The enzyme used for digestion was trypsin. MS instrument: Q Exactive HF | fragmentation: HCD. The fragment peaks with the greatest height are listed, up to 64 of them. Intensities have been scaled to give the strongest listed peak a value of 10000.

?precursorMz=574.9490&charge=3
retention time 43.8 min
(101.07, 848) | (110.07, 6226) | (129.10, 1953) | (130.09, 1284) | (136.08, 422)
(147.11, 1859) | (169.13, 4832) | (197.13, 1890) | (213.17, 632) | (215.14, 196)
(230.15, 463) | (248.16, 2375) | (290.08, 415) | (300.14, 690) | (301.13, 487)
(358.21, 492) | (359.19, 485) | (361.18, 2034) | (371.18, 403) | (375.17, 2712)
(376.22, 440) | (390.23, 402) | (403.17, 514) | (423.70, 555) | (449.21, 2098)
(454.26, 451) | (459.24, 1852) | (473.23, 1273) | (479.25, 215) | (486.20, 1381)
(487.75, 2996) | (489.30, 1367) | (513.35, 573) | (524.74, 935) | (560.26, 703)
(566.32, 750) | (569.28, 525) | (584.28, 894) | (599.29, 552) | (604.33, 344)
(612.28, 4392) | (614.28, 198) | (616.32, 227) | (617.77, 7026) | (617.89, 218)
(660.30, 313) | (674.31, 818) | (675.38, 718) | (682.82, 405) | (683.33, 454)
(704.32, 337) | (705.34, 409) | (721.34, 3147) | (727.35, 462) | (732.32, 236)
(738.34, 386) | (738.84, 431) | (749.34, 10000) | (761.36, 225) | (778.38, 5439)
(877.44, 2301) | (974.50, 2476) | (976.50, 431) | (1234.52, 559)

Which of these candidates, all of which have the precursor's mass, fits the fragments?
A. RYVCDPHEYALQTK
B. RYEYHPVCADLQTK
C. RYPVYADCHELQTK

The answer is B. b and y ions matched to peaks: 8 for A, 22 for B and 8 for C.

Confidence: 99%
What each peak is: {"immonium Q": 101.07, "immonium H": 110.07, "y1-H2O": 129.10, "y1-NH3": 130.09, "immonium Y": 136.08, "y1": 147.11, "int PV-CO": 169.13, "int PV": 197.13, "y2-H2O": 230.15, "y2": 248.16, "int CAD": 290.08, "int PVC": 300.14, "int YH": 301.13, "y3-H2O": 358.21, "y3-NH3": 359.19, "int PVCA": 371.18, "b5^2": 375.17, "y3": 376.22, "int CADL": 403.17, "b6^2": 423.70, "b3": 449.21, "b7^2": 473.23, "int PVCAD": 486.20, "y9^2": 487.75, "y4": 489.30, "b8^2": 524.74, "b9^2": 560.26, "a4": 584.28, "int PVCADL": 599.29, "y5": 604.33, "b4": 612.28, "b10^2": 617.77, "b11^2": 674.31, "y6": 675.38, "a5": 721.34, "b12^2": 738.34, "b12^2 iso1": 738.84, "b5": 749.34, "y7-NH3": 761.36, "y7": 778.38, "y8": 877.44, "y9": 974.50, "b10": 1234.52}